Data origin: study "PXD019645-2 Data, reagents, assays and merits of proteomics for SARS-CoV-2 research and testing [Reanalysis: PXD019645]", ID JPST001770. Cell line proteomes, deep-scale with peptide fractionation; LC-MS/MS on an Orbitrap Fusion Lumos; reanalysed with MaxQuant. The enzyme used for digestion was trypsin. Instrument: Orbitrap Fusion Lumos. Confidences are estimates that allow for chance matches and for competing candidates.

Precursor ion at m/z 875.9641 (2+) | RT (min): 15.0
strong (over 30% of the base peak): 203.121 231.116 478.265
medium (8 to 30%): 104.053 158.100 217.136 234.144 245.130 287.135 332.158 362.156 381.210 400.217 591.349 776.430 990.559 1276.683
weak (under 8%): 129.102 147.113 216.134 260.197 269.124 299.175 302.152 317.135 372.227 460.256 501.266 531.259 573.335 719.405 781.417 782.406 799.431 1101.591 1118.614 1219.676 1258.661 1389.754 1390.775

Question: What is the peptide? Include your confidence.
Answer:
1. MVMLGTQLTGQLPFSK	0.99

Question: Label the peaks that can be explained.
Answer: 104.053 immonium M, 129.102 y1-H2O, 147.113 y1, 203.121 a2, 216.134 y2-H2O, 217.136 internal ML-CO, 231.116 b2, 234.144 y2, 245.130 internal ML, 269.124 internal GTQ-H2O, 287.135 internal GTQ, 302.152 internal MLG, 332.158 internal PFS, 362.156 b3, 381.210 y3, 400.217 internal LGTQ, 460.256 y4-H2O, 478.265 y4, 573.335 y5-H2O, 591.349 y5, 719.405 y6, 776.430 y7, 990.559 y9, 1101.591 y10-NH3, 1118.614 y10, 1219.676 y11, 1276.683 y12

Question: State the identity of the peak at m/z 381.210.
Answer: m/z 381.210, ion y3, the last 3 residues (FSK), charge 1+.

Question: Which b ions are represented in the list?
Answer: b2 and b3.

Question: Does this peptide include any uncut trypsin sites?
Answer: No missed sites.

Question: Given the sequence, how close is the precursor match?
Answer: A theoretical m/z of 875.9652 puts the error at -1.2 ppm.